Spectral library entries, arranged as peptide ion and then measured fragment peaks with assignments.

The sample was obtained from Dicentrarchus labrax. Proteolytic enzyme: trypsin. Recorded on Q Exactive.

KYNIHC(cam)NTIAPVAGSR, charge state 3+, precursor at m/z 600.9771
129.102 27
136.076 13 Y immonium
143.118 29
147.113 7
169.097 6 AP internal
169.133 15
171.113 34
175.119 12 y1+
195.088 8
201.087 9
215.102 7
240.098 15
244.165 12
258.108 13
293.668 9 y6++
300.155 12
315.204 8
319.173 6 y3+
329.144 7
363.198 9
390.209 18 y4+
400.220 7 NTIA internal
428.215 8
442.208 6
489.277 19 y5+
507.233 12 b8-H2O++
508.229 7
510.233 11
586.331 100 y6+
609.299 25
656.353 8 b5+
657.367 51 y7+
673.296 41
708.367 16
770.448 11 y8+
772.365 20
871.496 6 y9+
900.423 13
1029.459 8
1031.468 8 b8+
Estimated probability: 0.99

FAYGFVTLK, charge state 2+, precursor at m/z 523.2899
74.061 3 T immonium
84.081 6 K-NH3 immonium
86.097 42 L/I immonium
102.055 3
104.053 4
110.072 4
120.081 100 F immonium
129.102 8 y1-H2O+
130.065 2
130.086 4 y1-NH3+
133.043 3
136.076 31 Y immonium
143.118 8
147.113 8 y1+
159.092 10
173.128 2 VT-CO internal
175.119 4
187.144 2
191.118 36 a2+
201.123 9 VT internal
207.113 3
217.082 2
219.113 13 b2+
229.118 4
246.155 2
260.196 4 y2+
301.059 2
361.244 10 y3+
368.161 4 YGF internal
405.214 2 GFVT internal
453.208 2
460.313 5 y4+
501.315 4
550.265 2
562.318 3
614.397 2
664.403 10 y6+
675.400 2
827.464 9 y7+
898.504 2 y8+
Estimated probability: 0.99

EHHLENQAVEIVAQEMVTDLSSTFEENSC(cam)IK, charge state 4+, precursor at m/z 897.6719
258.109 24 QE internal
329.146 22 AQE internal
420.228 27 y3+
435.696 16 b7-H2O++
444.702 36 b7++
460.188 15 AQEM internal
471.219 14 b8-H2O++
480.221 81 b8++
507.260 30 y4+
529.755 43 b9++
559.255 20
585.271 16 b10-H2O++
594.276 100 b10++
621.302 44 y5+
650.818 51 b11++
700.352 28 b12++
735.871 16 b13++
750.345 60 y6+
864.423 24 b15++
864.923 29 b15++ isotope
879.388 91 y7+
888.401 23 b7+
941.422 16 b8-H2O+
959.433 46 b8+
990.526 13
1026.457 91 y8+
1058.503 40 b9+
1127.504 43 y9+
1161.636 13
1169.532 15 b10-H2O+
1178.519 14
1187.545 60 b10+
1214.538 51 y10+
1300.628 25 b11+
1301.561 55 y11+
1399.699 29 b12+
1414.653 18 y12+
1470.731 15 b13+
1529.685 16 y13+
1630.727 26 y14+
Estimated probability: 0.99

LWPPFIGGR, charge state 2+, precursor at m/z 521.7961
84.045 11
84.081 13
86.097 100 L/I immonium
91.058 22
110.072 7
120.081 39 F immonium
129.102 10
132.081 7
136.076 15
141.102 40
159.092 12 W immonium
167.055 38
168.055 10
169.052 9
173.128 11
175.119 11 y1+
185.165 7
187.087 12
197.129 7
201.123 8
223.063 10
235.108 9
239.095 8
245.129 7 PF internal
272.175 22 a2+
283.048 7
299.061 52
300.170 13 b2+
301.058 61
323.687 32 y6++
344.976 7
346.974 15
361.026 11
372.213 66 y7++
402.246 14 y4+
416.036 7
417.035 16
549.315 12 y5+
646.366 40 y6+
743.419 41 y7+
Estimated probability: 0.99

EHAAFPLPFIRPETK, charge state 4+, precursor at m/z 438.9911
129.102 28 y1-H2O+
130.086 19 y1-NH3+
147.113 23 y1+
155.081 6
183.149 12
217.133 36 FP-CO internal
244.165 15
245.128 16 FP internal
248.160 27 y2+
249.098 12 b2-H2O+
267.109 17 b2+
308.135 8
320.135 15 b3-H2O+
338.145 23 b3+
391.172 17 b4-H2O+
409.182 36 b4+
409.218 7
426.161 8
445.758 10 y7++
474.255 7 y4+
494.284 44 y8++
506.235 7
514.314 8 PFIR internal
522.303 17
528.257 19 a5+
538.242 9 b5-H2O+
556.251 100 b5+
595.307 13
603.387 7
615.348 7
630.357 11 y5+
653.302 8 b6+
661.404 14
712.413 8
740.408 26 PFIRPE internal
743.440 37 y6+
762.415 8
841.457 6
890.508 47 y7+
987.560 9 y8+
Estimated probability: 0.99

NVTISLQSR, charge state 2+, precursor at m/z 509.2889
72.082 34 V immonium
74.061 11 T immonium
84.045 4 Q-NH3 immonium
84.081 8
86.097 28 L/I immonium
87.056 5 a1+
88.040 14
101.071 3 Q immonium
102.056 4
110.072 3
120.081 3
127.087 10
129.102 5
130.086 3
136.076 7
141.102 15
147.113 2
169.097 17
173.128 4 VT-CO internal
175.119 9 y1+
186.124 100 a2+
187.144 8 TI-CO internal
196.771 2
197.092 5 b2-NH3+
201.123 7 VT internal
214.119 28 b2+
215.139 4 TI internal
256.129 3
262.152 3 y2+
281.113 2
297.156 15 b3-H2O+
315.166 7 b3+
390.210 4 y3+
503.294 8 y4+
590.326 37 y5+
703.410 19 y6+
786.443 2 y7-H2O+
804.457 42 y7+
913.511 2
1016.999 2
Estimated probability: 0.99